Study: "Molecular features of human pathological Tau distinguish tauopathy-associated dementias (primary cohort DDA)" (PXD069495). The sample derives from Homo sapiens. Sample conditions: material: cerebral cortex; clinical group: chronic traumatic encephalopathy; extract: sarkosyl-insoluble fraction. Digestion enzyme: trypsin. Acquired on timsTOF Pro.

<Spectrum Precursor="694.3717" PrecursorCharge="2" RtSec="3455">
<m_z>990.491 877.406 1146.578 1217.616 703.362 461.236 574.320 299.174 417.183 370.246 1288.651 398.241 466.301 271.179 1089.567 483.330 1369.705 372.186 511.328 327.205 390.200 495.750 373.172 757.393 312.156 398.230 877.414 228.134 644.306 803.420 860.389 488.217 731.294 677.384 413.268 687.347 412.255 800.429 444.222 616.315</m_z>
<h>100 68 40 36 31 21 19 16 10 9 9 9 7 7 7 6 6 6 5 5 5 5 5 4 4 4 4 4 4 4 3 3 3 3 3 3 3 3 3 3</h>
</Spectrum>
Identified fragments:
mz,ion
390.20,y_3
461.24,y_4
574.32,y_5
703.36,y_6
877.41,y_7
990.49,y_8
495.75,y_8^2
1089.57,y_9
1146.58,y_10
1217.62,y_11
1288.65,y_12
299.17,b_4
398.24,b_5
511.33,b_6
372.19,y_3-H2O
373.17,y_3-NH3
860.39,y_7-NH3
271.18,a_4
370.25,a_5
483.33,a_6
228.13,internal-AGV
417.18,internal-LC[+71.0371]E
488.22,internal-C[+71.0371]ELA
Best match: VAAGVLC[+71.0371]ELAQDK
Match confidence: 0.99
Calculated mass: 1386.7177 Da; Precursor error: +8.0 ppm; Backbone bonds with an ion: 10 of 12; Observed mass: 1386.729 Da